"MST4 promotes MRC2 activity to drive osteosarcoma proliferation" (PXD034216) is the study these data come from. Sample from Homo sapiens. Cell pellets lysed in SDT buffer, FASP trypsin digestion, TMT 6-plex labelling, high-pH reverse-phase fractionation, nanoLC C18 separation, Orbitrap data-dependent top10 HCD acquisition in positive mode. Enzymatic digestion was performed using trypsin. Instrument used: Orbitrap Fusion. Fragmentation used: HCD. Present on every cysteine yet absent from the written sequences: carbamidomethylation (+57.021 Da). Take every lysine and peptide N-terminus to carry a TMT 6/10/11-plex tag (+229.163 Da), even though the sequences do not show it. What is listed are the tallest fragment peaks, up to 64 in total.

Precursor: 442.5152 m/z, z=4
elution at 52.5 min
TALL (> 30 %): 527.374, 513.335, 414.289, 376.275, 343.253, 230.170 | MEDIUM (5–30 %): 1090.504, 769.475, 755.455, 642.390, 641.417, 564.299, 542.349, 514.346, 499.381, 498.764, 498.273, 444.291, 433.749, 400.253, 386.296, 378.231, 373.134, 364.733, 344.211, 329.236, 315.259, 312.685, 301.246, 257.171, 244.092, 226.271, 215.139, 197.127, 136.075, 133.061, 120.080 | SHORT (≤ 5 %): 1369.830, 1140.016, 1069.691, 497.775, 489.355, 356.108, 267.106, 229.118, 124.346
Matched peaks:
y1 +K	376.28
y2 +H	513.34
y2++	257.17
y4 +LE	755.46
y4++	378.23
y7++ +DQE	564.30
b1 +L	343.25
b2 +A	414.29
b3 +I	527.37
y3-H2O++	312.69
y5-H2O++	433.75
y6-H2O++	497.78
y6-NH3++	498.27
a1	315.26
a2	386.30
a3	499.38
int LD	229.12
int DQ	244.09
int EH	267.11
int DQE	373.13
tag ion	230.17
Best hit: LAILDQELEHK, probability 0.99
Chemical formula: C74[13C]8H137N17[15N]2O23
Monoisotopic mass: 1766.0344 Da
Precursor mass error: -1.5 ppm
Matched intensity: 68%
Cleavages seen: 7 of 10
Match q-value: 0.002
From protein: TP53-binding protein 1 (TP53BP1, Q12888)
Species: Homo sapiens
Precursor neutral mass: 1766.032 Da